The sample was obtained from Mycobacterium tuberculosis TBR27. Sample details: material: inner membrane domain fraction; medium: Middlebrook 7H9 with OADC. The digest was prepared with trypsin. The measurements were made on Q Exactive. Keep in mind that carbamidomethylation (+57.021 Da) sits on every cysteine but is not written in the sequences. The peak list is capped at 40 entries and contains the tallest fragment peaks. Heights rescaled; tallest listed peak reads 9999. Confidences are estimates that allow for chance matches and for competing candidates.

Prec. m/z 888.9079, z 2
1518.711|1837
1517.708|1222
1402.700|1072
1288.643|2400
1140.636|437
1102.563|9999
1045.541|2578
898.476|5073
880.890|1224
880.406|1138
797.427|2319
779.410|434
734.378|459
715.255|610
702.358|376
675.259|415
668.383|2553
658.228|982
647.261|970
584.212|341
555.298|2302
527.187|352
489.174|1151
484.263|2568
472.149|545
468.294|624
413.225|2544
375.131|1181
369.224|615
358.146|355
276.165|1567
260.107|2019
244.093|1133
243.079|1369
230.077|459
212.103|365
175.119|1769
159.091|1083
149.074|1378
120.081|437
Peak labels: 120.08 [immonium F], 159.09 [immonium W], 175.12 [y1], 230.08 [DN internal], 243.08 [b2-NH3], 244.09 [QD internal], 260.11 [b2], 276.17 [y2], 358.15 [NWG internal], 375.13 [b3], 413.23 [y3], 472.15 [b4-NH3], 484.26 [y4], 489.17 [b4], 555.30 [y5], 647.26 [a5], 658.23 [b5-NH3], 668.38 [y6], 675.26 [b5], 715.26 [b6-NH3], 779.41 [y7-H2O], 797.43 [y7], 880.41 [precursor-NH3++], 898.48 [y8], 1045.54 [y9], 1102.56 [y10], 1288.64 [y11], 1402.70 [y12], 1517.71 [y13], 1518.71 [y13 13C]
Interpretation: MQDNWGFTELAAHTR
Confidence in the match: near certain
Not ruled out: n/a
Elemental formula: C77H113N23O24S; Calculated monoisotopic mass: 1775.8050 Da; Bonds covered: 13 of 14; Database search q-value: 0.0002; Protein match: Bacterioferritin BfrA (bfr, P9WPQ9); Residues whose order the peaks leave open: M1-Q2